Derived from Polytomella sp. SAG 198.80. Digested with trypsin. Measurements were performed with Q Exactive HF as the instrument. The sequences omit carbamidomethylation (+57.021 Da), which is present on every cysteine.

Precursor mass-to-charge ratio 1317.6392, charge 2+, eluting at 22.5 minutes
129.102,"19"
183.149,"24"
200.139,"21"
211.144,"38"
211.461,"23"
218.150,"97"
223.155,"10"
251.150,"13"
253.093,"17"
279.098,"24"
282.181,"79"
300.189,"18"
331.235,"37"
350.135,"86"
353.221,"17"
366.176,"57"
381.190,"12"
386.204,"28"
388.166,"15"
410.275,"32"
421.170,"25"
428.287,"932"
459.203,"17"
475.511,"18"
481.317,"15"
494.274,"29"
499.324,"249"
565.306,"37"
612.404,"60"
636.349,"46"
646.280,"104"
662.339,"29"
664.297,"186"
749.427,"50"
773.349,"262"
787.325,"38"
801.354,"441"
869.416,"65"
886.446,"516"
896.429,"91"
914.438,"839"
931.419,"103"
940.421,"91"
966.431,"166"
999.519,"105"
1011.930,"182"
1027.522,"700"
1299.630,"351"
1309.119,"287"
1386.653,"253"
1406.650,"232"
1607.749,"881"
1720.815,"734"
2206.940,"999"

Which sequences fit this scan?
YDAAKDHIISNASCTTNCLAPLAK
Assignment confidence: 0.99

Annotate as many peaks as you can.
y2 = 218.150 | y3 = 331.235 | y4 = 428.287 | y5 = 499.324 | y6 = 612.404 | y15 = 1607.749 | y16 = 1720.815 | b2 = 279.098 | b3 = 350.135 | b4 = 421.170 | b6 = 664.297 | b7 = 801.354 | b8 = 914.438 | b9 = 1027.522 | b12 = 1299.630 | b13 = 1386.653 | b18 2+ = 1011.930 | y1-H2O = 129.102 | y2-H2O = 200.139 | y4-H2O = 410.275 | b6-H2O = 646.280 | b8-H2O = 896.429 | a8 = 886.446 | precursor-NH3 2+ = 1309.119 | internal-PL-CO = 183.149 | internal-PL = 211.144 | internal-HI-CO = 223.155 | internal-HI = 251.150 | internal-DH = 253.093 | internal-LAP = 282.181 | internal-APLA = 353.221 | internal-DHI = 366.176 | internal-KDH = 381.190 | internal-DAAK = 386.204 | internal-NCL = 388.166 | internal-NCLA = 459.203 | internal-KDHI = 494.274

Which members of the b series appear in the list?
b2, b3, b4, b6, b7, b8, b9, b12, b13 and b18.

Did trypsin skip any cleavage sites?
Cleavage did not occur after K5; the total is 1.